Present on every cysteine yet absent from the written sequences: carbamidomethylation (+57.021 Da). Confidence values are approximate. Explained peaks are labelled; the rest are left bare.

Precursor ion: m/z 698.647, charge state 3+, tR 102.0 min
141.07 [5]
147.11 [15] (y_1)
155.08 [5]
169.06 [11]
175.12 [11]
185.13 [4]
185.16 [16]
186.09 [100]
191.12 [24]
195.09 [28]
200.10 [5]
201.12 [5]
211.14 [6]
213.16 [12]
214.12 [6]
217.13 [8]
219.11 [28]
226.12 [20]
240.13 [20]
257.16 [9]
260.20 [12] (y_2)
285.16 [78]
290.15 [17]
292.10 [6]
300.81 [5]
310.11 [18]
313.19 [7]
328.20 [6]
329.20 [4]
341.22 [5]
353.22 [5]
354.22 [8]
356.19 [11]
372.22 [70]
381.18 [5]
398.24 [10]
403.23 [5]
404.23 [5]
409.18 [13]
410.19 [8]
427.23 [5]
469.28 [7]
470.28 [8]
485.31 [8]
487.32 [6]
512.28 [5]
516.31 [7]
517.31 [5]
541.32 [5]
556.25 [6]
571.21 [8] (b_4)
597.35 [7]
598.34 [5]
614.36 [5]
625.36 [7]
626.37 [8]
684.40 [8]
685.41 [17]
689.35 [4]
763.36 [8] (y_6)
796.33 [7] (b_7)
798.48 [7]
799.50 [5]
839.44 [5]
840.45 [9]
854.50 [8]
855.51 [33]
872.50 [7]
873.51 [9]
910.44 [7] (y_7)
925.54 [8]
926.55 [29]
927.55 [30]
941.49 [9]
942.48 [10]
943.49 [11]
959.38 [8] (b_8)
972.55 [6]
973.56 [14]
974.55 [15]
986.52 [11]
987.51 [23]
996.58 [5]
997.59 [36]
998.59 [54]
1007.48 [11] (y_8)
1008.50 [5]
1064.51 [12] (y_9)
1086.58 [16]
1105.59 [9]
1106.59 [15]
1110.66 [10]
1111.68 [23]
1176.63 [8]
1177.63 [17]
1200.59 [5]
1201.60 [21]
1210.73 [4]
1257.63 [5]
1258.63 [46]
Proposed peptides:
1) LCHCPAGYAGPFCDLDLK (very likely)
Modified residues: only the fixed ones
Calculated monoisotopic mass: 2092.9169 Da
Share of listed intensity explained: 6%
Cleavages seen: 9 of 17
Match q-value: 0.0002
Source protein: Coagulation factor XII (F12, D3ZTE0)
Taxon: Rattus norvegicus
Measured neutral mass: 2092.919 Da
Order not fixed by the main ion series: L1-C4, P5-G7, C13-D16

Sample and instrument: The sample derives from Rattus norvegicus. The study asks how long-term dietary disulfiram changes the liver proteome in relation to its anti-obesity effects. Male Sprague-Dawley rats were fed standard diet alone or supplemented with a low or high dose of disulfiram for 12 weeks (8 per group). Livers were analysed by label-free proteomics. Sample details: strain: Sprague-Dawley; material: liver; treatment: none (standard diet alone); dose: 0 mg/kg body weight; medium: standard diet; time: 12 weeks. Proteolysis: trypsin. Mass spectrometer: Q Exactive. Fragmentation method: HCD.